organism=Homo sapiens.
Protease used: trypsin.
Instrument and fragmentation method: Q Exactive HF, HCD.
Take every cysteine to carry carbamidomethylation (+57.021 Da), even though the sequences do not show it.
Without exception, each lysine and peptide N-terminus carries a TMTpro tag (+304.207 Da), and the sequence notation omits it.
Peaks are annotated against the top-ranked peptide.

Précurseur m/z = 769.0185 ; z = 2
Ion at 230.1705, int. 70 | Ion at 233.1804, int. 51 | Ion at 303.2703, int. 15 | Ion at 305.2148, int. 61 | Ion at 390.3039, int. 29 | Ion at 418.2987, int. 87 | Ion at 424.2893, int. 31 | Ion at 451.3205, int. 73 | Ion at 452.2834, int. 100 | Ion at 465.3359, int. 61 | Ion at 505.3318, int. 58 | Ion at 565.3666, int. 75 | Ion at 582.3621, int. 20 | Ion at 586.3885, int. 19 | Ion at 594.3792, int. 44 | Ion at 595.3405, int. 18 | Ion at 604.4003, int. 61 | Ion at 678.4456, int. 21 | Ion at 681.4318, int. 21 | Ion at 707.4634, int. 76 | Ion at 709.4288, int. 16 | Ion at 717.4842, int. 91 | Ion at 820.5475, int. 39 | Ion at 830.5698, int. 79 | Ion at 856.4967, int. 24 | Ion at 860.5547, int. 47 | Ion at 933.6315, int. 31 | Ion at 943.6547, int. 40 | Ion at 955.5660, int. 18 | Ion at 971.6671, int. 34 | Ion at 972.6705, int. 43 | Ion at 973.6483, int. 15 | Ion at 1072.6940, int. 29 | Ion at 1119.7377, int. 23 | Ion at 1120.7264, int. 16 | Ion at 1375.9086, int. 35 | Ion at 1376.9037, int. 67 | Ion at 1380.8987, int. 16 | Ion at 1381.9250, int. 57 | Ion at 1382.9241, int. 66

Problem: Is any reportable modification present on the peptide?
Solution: Yes, the peptide carries methylation on E7.

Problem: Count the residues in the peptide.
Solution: It contains 8 residues.

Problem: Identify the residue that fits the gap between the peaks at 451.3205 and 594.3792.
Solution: The match is glutamate (E) with methylation: gap 143.0587, residue mass 143.0582.

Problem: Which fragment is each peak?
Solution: 451.32 y1 | 594.38 y2 | 707.46 y3 | 820.55 y4 | 933.63 y5 | 1119.74 y7 | 418.30 b1 | 505.33 b2 | 604.40 b3 | 717.48 b4 | 830.57 b5 | 943.65 b6 | 586.39 b3-H2O | 390.30 a1 | 305.21 cleaved tag

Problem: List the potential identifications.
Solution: LSVLLLE(+14.02)K - good

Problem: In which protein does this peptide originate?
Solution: Triokinase/FMN cyclase (TKFC, Q3LXA3), residues 435 to 442.

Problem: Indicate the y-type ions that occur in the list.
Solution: y1, y2, y3, y4, y5 and y7.